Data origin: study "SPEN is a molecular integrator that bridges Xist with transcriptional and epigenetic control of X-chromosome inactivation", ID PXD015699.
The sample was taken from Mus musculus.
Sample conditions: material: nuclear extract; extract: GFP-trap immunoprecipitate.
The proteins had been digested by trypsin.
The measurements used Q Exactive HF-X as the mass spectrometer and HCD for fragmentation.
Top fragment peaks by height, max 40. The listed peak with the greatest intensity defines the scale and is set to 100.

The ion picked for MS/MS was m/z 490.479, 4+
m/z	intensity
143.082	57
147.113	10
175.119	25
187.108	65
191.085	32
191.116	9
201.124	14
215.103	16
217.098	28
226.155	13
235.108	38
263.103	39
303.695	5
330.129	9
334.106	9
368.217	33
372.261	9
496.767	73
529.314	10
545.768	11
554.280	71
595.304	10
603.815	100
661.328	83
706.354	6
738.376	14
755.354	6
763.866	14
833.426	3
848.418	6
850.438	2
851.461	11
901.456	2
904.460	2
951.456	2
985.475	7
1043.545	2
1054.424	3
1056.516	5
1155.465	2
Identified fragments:
147.113: y1+
191.085: a2+
334.106: b3+
372.261: y3+
706.354: y12++
755.354: y13-NH3++
763.866: y13++
848.418: y7+
985.475: y8+
1056.516: y9+
First choice: SMDVDLNQAHMEDTPKK
Match probability: 0.90
Cleavages seen: 8 of 16
Protein's organism: Mus musculus
Order not shown by the fragments: S1-D3, L6-Q8, M11-T14, P15-K16